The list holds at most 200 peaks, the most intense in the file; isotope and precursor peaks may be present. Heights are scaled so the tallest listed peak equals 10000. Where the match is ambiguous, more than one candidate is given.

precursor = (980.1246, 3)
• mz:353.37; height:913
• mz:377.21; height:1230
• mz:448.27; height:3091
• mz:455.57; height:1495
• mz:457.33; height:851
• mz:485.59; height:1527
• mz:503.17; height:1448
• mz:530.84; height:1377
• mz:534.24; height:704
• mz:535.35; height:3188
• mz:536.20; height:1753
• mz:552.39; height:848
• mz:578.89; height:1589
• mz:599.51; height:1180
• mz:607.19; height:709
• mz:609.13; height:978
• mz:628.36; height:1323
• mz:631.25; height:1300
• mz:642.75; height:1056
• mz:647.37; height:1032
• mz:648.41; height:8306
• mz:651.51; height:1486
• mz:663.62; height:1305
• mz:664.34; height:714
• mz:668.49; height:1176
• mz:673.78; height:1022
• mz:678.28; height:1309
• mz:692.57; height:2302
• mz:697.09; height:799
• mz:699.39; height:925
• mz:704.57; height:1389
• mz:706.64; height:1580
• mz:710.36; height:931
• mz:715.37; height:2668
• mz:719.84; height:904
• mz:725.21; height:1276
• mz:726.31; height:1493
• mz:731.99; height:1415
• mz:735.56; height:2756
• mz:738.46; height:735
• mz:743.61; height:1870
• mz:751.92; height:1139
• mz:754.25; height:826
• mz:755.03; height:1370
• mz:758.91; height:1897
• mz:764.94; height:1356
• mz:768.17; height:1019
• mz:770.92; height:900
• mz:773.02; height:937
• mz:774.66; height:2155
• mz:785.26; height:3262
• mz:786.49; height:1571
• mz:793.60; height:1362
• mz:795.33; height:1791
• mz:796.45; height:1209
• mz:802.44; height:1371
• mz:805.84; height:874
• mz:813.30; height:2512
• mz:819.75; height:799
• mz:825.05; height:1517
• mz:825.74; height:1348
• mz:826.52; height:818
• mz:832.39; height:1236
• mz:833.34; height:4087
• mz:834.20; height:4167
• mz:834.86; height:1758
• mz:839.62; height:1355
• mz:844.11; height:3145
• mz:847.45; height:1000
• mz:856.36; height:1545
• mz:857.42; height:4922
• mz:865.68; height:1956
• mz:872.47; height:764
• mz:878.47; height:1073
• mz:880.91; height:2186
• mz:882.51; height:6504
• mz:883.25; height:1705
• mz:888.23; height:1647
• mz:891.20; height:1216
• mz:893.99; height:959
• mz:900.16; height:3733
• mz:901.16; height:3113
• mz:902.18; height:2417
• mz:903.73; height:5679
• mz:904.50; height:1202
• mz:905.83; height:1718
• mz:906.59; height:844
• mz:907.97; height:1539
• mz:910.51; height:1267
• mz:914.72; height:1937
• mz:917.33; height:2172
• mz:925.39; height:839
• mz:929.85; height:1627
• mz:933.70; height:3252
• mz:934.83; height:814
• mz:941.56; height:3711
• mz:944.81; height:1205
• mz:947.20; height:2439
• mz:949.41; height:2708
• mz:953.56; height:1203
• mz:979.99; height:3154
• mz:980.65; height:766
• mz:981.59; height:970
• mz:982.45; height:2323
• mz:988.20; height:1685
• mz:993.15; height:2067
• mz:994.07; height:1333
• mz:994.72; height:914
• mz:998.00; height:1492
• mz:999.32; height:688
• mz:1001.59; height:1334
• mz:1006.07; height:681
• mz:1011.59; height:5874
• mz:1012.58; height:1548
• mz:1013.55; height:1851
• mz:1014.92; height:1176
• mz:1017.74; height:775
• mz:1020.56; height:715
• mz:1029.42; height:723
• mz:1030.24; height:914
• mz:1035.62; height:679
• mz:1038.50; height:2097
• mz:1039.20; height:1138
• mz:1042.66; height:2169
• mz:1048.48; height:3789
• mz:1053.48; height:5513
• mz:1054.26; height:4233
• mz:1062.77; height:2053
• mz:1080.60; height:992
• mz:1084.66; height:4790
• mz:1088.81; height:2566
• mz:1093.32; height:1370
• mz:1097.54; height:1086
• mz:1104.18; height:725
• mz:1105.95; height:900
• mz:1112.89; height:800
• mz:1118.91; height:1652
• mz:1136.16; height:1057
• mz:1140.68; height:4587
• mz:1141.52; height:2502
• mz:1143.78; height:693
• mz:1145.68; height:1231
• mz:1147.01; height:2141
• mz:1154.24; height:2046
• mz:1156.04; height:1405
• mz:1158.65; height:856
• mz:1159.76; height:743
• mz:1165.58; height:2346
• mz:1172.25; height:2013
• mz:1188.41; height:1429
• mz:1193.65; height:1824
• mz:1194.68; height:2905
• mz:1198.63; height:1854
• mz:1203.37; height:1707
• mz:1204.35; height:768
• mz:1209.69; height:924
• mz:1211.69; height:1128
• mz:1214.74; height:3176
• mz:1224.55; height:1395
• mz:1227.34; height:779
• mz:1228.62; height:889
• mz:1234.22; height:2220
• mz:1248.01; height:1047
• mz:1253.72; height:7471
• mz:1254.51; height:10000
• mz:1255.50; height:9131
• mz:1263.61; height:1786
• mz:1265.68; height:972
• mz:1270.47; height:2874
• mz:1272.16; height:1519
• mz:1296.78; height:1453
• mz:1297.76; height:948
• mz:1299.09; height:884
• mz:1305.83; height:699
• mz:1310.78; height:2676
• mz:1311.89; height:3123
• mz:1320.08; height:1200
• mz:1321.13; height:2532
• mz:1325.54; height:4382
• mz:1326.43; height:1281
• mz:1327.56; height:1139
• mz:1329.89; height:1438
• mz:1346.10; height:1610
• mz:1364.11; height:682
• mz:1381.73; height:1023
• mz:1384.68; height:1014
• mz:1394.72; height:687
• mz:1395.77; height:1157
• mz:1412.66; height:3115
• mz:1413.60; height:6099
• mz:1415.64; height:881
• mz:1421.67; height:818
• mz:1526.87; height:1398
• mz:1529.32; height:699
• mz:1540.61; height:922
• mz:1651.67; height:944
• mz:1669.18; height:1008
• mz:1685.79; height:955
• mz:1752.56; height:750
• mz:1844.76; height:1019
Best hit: VLS[Phospho]PLRSPPLIGSESAY[Phospho]ESFLSADDK
Estimated probability: 70%
Other possibilities: VLSPLRS[Phospho]PPLIGSESAY[Phospho]ESFLSADDK (25%)
Protein match: Microtubule-associated protein 1B (MAP1B, P46821)
Protein positions: 1394-1419
Peaks accounted for for the leading candidate: 377.21 y3, 448.27 y4, 535.35 y5, 607.19 b12-H3PO4(2+), 648.41 y6, 699.39 b13(2+), 833.34 b7, 882.51 y8, 900.16 y16(2+), 1011.59 y9, 1012.58 y9 M+1, 1042.66 b10-H3PO4, 1053.48 y19(2+), 1140.68 b10, 1141.52 b10 M+1, 1253.72 b11, 1254.51 y10, 1255.50 y10 M+1, 1310.78 b12, 1325.54 y11, 1326.43 y11 M+1, 1394.72 y12-H2O, 1412.66 y12, 1526.87 b14, 1685.79 y15

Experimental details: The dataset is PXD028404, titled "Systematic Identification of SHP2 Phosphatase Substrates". Species of origin: Homo sapiens. The sample: strain: HEK293 SHP2 knockout; material: cells; genotype: SHP2 C459S/D425A substrate-trapping mutant; treatment: EGF; extract: SHP2 substrate-trap immunoprecipitation, PolyMAC phosphopeptide enrichment. Protease: trypsin. MS2 spectra: CID, acquired on LTQ Orbitrap Velos. MS2 resolution: low (0.5 m/z tolerance).